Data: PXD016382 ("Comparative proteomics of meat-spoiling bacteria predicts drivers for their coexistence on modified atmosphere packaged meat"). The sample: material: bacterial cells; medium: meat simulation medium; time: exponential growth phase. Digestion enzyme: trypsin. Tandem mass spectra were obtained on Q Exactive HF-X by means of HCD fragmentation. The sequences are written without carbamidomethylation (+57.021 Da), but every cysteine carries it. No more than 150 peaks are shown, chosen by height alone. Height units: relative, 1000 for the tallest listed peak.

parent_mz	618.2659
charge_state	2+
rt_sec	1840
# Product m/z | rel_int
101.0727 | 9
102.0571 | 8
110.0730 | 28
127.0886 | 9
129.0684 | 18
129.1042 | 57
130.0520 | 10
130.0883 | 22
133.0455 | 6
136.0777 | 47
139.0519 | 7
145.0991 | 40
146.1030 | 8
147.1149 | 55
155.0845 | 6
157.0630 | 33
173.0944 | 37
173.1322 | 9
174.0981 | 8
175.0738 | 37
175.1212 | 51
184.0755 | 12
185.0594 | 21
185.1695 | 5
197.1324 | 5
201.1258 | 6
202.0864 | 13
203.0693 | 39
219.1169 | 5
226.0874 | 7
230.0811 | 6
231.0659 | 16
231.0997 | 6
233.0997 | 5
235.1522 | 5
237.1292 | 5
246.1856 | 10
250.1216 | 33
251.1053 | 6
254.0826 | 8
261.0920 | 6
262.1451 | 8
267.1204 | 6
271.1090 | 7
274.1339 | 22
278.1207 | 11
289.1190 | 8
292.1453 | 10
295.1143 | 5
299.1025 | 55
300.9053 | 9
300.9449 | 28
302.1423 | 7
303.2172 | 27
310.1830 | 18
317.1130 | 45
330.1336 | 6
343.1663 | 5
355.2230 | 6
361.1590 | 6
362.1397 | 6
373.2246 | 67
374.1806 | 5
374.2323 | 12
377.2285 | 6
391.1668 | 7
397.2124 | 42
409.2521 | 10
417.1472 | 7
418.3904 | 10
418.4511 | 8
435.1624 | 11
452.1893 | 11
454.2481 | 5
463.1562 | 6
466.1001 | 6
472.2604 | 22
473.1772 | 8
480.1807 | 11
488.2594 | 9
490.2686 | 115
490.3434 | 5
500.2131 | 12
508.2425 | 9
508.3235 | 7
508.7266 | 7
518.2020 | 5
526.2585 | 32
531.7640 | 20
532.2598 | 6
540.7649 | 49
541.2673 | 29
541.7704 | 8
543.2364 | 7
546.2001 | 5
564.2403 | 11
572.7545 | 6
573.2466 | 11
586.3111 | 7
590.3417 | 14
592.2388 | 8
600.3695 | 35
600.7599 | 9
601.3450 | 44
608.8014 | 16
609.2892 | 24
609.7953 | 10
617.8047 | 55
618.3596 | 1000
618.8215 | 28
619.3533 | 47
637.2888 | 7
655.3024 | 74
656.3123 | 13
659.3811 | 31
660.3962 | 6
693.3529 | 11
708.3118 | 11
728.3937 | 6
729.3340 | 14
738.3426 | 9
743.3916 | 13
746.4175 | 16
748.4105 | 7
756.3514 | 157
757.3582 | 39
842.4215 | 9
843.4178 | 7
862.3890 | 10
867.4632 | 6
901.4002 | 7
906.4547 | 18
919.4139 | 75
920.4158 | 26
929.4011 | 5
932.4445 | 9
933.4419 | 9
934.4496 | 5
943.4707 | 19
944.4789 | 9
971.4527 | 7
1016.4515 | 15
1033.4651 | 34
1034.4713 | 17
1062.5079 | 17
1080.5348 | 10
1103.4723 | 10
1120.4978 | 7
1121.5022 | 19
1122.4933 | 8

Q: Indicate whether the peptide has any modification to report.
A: Yes; deamidation on N1.

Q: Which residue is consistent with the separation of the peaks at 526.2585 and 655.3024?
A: The gap equals 129.0439 and corresponds to glutamate (E), which has a residue mass of 129.0426.

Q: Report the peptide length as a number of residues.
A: 10 amino acid residues.

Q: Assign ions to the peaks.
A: 147.1149 y1 +K, 310.1830 y2 +Y, 397.2124 y3 +S, 526.2585 y4 +E, 655.3024 y5 +E, 756.3514 y6 +T, 919.4139 y7 +Y, 1033.4651 y8 +N, 1120.4978 y9 +S, 203.0693 b2 +N[Deamidated]S, 317.1130 b3 +N, 480.1807 b4 +Y, 129.1042 y1-H2O, 130.0883 y1-NH3, 508.2425 y4-H2O, 637.2888 y5-H2O, 738.3426 y6-H2O, 901.4002 y7-H2O, 508.7266 y8-NH3^2+, 1103.4723 y9-NH3, 185.0594 b2-H2O, 299.1025 b3-H2O, 463.1562 b4-NH3, 175.0738 a2, 289.1190 a3, 102.0571 immonium E, 136.0777 immonium Y, 757.3582 y6 isotope, 920.4158 y7 isotope, 1034.4713 y8 isotope

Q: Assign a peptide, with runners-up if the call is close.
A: N[Deamidated]SNYTEESYK
Estimated confidence: 99%

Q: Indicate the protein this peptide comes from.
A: Foldase protein PrsA (prsA, A0AAW9K647, Carnobacterium maltaromaticum), residues 95 to 104.